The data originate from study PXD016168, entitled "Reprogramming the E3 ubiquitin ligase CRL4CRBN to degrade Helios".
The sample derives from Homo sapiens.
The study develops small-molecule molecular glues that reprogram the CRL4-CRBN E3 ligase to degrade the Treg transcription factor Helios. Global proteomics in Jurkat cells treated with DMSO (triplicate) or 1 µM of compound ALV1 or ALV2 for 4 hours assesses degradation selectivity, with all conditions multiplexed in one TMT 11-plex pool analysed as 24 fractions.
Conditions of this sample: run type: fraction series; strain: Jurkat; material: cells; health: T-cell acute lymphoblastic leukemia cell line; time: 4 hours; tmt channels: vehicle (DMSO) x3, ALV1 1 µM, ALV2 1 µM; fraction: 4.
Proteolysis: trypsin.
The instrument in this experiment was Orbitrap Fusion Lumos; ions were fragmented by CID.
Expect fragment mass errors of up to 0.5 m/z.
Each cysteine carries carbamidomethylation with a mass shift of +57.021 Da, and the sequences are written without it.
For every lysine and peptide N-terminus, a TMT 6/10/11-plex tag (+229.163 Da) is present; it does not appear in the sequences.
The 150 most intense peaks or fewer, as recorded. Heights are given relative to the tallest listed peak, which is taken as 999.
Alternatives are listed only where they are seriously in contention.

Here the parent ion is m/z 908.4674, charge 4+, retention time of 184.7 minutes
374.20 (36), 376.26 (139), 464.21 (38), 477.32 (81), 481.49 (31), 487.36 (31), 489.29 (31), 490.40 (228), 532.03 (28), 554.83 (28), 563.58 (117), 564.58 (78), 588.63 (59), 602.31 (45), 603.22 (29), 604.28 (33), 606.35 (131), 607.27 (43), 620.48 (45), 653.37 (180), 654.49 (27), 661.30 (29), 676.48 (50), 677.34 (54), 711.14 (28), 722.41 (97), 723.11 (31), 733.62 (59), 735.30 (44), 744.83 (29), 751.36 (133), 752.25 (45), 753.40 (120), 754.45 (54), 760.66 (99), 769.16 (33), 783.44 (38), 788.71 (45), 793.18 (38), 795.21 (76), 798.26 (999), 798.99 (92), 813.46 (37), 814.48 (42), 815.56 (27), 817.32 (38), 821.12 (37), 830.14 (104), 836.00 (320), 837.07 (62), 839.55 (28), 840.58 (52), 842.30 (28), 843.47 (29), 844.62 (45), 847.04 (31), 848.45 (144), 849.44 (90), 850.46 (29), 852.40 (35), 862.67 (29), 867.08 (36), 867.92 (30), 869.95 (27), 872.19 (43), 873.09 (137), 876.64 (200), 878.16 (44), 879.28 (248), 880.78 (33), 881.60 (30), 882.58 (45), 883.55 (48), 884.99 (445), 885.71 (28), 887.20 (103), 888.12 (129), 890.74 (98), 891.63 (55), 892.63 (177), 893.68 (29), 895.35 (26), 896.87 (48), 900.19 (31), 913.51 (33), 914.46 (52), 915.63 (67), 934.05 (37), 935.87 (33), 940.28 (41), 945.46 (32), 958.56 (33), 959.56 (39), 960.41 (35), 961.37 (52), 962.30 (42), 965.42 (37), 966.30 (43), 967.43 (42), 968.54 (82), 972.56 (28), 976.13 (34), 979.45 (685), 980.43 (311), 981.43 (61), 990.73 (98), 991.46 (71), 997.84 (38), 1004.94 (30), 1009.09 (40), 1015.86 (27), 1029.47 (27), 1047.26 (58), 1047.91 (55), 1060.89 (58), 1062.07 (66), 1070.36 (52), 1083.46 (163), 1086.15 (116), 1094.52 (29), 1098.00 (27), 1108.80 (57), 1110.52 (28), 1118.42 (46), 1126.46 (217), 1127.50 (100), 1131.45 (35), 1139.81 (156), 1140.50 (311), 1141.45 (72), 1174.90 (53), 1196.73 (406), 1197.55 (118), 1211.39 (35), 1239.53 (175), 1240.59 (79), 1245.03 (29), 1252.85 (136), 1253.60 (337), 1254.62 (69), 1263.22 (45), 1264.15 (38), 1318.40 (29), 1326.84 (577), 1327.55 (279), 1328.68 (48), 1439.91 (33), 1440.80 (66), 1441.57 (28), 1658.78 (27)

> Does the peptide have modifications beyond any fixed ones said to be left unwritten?
Yes, oxidation on M22.

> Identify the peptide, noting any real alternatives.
{"VVLHDGDPNEPVSDYINANIIM[+15.9949]PEFETK": "99%"}

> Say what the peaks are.
mz,ion
376.26,y1
477.32,y2
490.40,y6^2
606.35,y3
607.27,y3 iso1
653.37,b10^2
751.36,b12^2
753.40,y4
754.45,y4 iso1
852.40,b14^2
965.42,b7
979.45,y6
980.43,y6 iso1
990.73,b16^2
1083.46,b18^2
1126.46,y7
1127.50,y7 iso1
1140.50,b19^2
1196.73,b20^2
1239.53,y8
1240.59,y8 iso1
1253.60,b21^2
1326.84,b22^2

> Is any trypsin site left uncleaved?
There are none.

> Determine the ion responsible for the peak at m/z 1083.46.
The m/z 1083.46 peak is b18^2, meaning the first 18 residues (VVLHDGDPNEPVSDYINA), charge 2+.